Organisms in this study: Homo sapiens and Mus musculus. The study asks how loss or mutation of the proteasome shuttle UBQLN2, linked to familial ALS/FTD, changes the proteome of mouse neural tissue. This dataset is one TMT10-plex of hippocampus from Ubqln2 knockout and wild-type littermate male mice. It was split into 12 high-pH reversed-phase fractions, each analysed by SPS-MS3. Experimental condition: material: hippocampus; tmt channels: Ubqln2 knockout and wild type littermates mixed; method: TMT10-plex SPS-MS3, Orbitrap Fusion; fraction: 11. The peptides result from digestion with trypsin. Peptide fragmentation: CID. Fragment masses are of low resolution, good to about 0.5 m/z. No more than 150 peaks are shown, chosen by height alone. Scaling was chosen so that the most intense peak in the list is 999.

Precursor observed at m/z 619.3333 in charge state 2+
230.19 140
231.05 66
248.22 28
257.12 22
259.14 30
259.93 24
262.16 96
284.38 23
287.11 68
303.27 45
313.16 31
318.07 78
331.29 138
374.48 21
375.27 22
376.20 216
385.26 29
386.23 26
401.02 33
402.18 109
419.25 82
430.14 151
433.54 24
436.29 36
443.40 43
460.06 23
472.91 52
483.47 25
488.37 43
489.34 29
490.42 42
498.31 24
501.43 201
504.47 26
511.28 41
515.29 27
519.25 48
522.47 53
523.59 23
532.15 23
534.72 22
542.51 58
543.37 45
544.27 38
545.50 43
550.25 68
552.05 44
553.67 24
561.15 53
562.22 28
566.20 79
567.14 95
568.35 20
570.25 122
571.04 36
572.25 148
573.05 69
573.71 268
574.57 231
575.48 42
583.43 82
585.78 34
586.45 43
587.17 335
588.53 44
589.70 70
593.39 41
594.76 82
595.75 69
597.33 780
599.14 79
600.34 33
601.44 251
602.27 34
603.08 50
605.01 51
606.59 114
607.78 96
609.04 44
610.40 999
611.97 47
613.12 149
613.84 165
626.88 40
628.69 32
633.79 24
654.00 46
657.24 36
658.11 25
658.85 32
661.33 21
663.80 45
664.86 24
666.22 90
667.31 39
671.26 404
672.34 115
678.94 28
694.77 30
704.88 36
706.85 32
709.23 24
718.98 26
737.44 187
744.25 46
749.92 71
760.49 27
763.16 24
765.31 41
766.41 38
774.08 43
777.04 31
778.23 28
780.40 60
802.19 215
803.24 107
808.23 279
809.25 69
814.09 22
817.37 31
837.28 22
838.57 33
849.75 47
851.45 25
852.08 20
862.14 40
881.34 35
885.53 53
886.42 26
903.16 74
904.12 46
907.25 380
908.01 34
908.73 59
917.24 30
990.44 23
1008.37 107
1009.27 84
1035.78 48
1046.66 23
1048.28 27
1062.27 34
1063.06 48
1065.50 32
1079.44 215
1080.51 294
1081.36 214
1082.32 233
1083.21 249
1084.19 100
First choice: [TMT6plex]-TVAAVMTC[Carbamidomethyl]R 0.99
Formula: C48[13C]4H93N14[15N]O15S2
Precursor error: -0.1 ppm
Bond coverage: 6 of 8
Species: Mus musculus
Residues whose order the peaks leave open: T7-R9
Assignments: {"331.29": "b(1)", "402.18": "a(2)", "430.14": "b(2)", "501.43": "b(3)", "567.14": "y(4)", "572.25": "b(4)", "573.05": "b(4) M+1", "610.40": "parent-H2O++", "666.22": "y(5)", "667.31": "y(5) M+1", "671.26": "b(5)", "672.34": "b(5) M+1", "737.44": "y(6)", "802.19": "b(6)", "803.24": "b(6) M+1", "808.23": "y(7)", "809.25": "y(7) M+1", "907.25": "y(8)"}